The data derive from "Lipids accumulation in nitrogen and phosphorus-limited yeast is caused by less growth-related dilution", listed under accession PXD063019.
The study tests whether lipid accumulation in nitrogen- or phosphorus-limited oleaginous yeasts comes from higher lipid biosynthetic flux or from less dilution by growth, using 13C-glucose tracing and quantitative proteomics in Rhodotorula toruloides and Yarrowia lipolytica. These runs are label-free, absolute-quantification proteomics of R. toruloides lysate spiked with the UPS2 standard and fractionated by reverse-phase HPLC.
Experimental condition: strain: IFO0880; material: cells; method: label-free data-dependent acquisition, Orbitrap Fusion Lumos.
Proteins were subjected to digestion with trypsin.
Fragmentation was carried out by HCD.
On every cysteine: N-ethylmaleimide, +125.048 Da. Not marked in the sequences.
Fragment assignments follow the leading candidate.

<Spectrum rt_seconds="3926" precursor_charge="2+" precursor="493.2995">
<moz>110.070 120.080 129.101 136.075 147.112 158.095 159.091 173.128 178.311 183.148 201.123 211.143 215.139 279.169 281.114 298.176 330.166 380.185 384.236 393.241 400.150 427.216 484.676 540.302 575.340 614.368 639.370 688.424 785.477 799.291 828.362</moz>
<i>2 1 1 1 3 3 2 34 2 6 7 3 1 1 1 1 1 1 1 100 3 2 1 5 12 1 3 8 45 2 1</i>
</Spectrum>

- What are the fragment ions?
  {"y1+": 147.112, "y5+": 575.340, "y6+": 688.424, "y7+": 785.477, "y7++": 393.241, "b2+": 201.123, "b3+": 298.176, "y1-H2O+": 129.101, "y5-H2O++": 279.169, "y7-H2O++": 384.236, "a2+": 173.128, "internal LP-CO": 183.148, "internal LP": 211.143, "internal LSE": 330.166, "internal PLSE": 427.216, "internal PLSEL": 540.302, "internal PLSELV": 639.370}

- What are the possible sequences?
  SLPLSELVK
Confidence: firm

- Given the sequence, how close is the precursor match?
  Theoretical m/z = 493.3001, thus error = -1.1 ppm.

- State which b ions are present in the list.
  b2 and b3.

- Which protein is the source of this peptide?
  pyridoxal kinase (FGENESH: predicted gene_6.61, A0A0K3CED8, Rhodotorula toruloides), residues 190 to 198; number of other genes with the same peptide: 3.

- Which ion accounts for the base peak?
  For m/z 393.241, the assignment is y7++: the last 7 residues (PLSELVK), charge 2+.